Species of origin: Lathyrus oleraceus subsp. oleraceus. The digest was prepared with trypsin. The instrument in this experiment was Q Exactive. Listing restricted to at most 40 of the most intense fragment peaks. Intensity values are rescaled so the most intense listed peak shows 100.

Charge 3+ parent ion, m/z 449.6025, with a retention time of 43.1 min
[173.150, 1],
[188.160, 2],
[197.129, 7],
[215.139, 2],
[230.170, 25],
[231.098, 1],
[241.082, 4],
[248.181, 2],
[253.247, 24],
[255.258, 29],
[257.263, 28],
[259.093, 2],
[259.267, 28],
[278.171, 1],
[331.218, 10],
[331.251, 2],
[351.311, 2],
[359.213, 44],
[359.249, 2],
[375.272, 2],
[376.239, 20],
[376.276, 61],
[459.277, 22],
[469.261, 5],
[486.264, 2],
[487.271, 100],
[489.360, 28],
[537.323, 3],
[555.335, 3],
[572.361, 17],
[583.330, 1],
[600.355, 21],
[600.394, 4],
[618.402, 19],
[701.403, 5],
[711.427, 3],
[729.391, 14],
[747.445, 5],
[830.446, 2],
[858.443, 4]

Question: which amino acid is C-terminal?
Lysine, symbol K.

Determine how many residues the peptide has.
It has 7 residues.

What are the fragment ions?
  376.276 y1
  489.360 y2
  618.402 y3
  747.445 y4
  359.213 b1
  487.271 b2
  600.355 b3
  729.391 b4
  858.443 b5
  359.249 y1-NH3
  600.394 y3-H2O
  469.261 b2-H2O
  583.330 b3-NH3
  331.218 a1
  459.277 a2
  572.361 a3
  701.403 a4
  830.446 a5
  231.098 internal EE-CO
  241.082 internal EE-H2O
  259.093 internal EE
  230.170 cleaved tag

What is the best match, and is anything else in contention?
(+229.16)-EQIEELK(+229.16)
How sure: 99%

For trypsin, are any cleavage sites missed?
Missed sites: 0.

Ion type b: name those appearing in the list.
b1, b2, b3, b4 and b5.

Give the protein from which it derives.
Reverse transcriptase domain-containing protein (KIW84_035096, A0A9D4Y2V9, Pisum sativum), residues 34 to 40 (not unique: other genes encoding it, 4).

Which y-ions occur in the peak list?
y1, y2, y3 and y4.